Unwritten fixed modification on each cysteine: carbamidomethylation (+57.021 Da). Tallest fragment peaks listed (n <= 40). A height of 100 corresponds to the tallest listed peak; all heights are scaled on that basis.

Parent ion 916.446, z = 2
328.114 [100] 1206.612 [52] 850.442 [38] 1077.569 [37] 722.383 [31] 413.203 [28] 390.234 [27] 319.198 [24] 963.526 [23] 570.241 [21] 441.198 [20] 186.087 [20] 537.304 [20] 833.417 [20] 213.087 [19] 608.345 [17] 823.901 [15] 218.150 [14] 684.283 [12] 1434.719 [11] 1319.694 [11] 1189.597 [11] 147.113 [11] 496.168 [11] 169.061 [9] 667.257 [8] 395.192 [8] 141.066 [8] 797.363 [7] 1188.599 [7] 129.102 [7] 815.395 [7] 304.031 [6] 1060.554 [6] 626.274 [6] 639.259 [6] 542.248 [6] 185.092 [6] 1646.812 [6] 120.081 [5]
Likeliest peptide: ANPN(+0.98)DIENLQNAFATAK (95%)
Bond coverage: 14 of 16; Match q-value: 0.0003; From protein: C4-dicarboxylate transporter DcuA (HCBAA847_2141, A0AAI8QHT3); Residues: 320-336; Observed mass: 1830.877 Da; Order not shown by the fragments: A1-N2, P3-N4
Peak identities:
120.08,imm. F
129.10,y1-H2O+
147.11,y1+
169.06,b2-NH3+
185.09,internal PN(+0.98)-CO
186.09,b2+
213.09,internal PN(+0.98)
218.15,y2+
319.20,y3+
328.11,internal PN(+0.98)D
390.23,y4+
441.20,internal PN(+0.98)DI
496.17,b5-NH3+
537.30,y5+
570.24,internal PN(+0.98)DIE
608.35,y6+
626.27,b6+
684.28,internal PN(+0.98)DIEN
722.38,y7+
815.40,y15-NH3++
823.90,y15++
833.42,y8-NH3+
850.44,y8+
963.53,y9+
1077.57,y10+
1188.60,y11-H2O+
1206.61,y11+
1319.69,y12+
1434.72,y13+
1646.81,y15+

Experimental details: The specimen is from Helicobacter cinaedi CCUG 18818 = ATCC BAA-847. Proteome of Helicobacter cinaedi strain BAA-847 was profiled under standard culture conditions and after 24 h infection of M1-type macrophages derived from donor blood, to find proteins linked to pathogenicity and foam cell formation. The sample: strain: ATCC BAA-847. Protein digestion was performed with trypsin. For these measurements the instrument was Q Exactive HF.